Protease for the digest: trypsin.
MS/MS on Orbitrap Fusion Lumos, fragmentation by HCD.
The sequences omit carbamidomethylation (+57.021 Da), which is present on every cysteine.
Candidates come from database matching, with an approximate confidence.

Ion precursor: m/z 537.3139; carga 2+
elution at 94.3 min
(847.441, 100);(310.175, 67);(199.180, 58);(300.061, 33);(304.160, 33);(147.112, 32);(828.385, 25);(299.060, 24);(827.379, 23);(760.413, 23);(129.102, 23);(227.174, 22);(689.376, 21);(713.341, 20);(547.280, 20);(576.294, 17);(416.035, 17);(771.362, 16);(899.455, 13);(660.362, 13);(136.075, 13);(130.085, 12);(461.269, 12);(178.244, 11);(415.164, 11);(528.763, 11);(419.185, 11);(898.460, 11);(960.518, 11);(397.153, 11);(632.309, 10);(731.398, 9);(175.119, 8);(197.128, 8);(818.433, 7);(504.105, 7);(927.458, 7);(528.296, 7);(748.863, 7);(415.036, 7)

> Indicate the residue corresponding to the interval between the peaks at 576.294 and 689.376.
Peak-to-peak difference 113.082; matches leucine or isoleucine (L/I), residue mass 113.084.

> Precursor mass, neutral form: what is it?
1072.613 Da, where the mass equals 2 times (m/z − 1.00728).

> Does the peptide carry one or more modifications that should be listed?
No, there is none to report.

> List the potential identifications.
LLSAIDSNLK
Probability correct: 99%

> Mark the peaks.
129.102 [y1-H2O], 130.085 [y1-NH3], 147.112 [y1], 199.180 [a2], 227.174 [b2], 461.269 [y4], 528.296 [p-H2O 2+], 576.294 [y5], 689.376 [y6], 760.413 [y7], 847.441 [y8], 960.518 [y9]

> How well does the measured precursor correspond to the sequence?
Theoretical m/z = 537.3137, thus error = +0.4 ppm.

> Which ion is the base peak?
m/z: 847.441 | Ion: y8 | Description: the last 8 residues (SAIDSNLK), charge 1+

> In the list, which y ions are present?
y1, y4, y5, y6, y7, y8 and y9.

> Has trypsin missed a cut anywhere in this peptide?
The peptide contains none.